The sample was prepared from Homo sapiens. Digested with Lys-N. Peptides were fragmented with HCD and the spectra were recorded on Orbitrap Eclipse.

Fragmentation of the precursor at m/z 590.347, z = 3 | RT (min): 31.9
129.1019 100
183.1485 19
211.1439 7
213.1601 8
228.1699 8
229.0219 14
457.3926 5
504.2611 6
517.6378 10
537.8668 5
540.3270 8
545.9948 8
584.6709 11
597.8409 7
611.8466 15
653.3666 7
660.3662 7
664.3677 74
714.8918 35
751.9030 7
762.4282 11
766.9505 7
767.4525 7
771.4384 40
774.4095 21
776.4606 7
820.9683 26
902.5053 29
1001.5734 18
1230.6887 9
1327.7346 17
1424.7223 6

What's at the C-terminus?
It is serine (S).

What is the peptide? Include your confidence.
1. KVLTPTQVKNRPTSIS, probability 99%

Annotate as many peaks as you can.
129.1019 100 unassigned
183.1485 19 unassigned
211.1439 7 b2-NH3+
213.1601 8 internal VL
228.1699 8 b2+
229.0219 14 unassigned
457.3926 5 unassigned
504.2611 6 y5+
517.6378 10 unassigned
537.8668 5 unassigned
540.3270 8 unassigned
545.9948 8 unassigned
584.6709 11 precursor-NH3+++
597.8409 7 unassigned
611.8466 15 unassigned
653.3666 7 unassigned
660.3662 7 y6+
664.3677 74 y12++
714.8918 35 y13++
751.9030 7 unassigned
762.4282 11 y14-H2O++
766.9505 7 b14-H2O++
767.4525 7 b14-H2O++ iso1
771.4384 40 y14++
774.4095 21 y7+
776.4606 7 unassigned
820.9683 26 y15++
902.5053 29 y8+
1001.5734 18 y9+
1230.6887 9 y11+
1327.7346 17 y12+
1424.7223 6 unassigned

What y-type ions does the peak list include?
y5, y6, y7, y8, y9, y11, y12, y13, y14 and y15.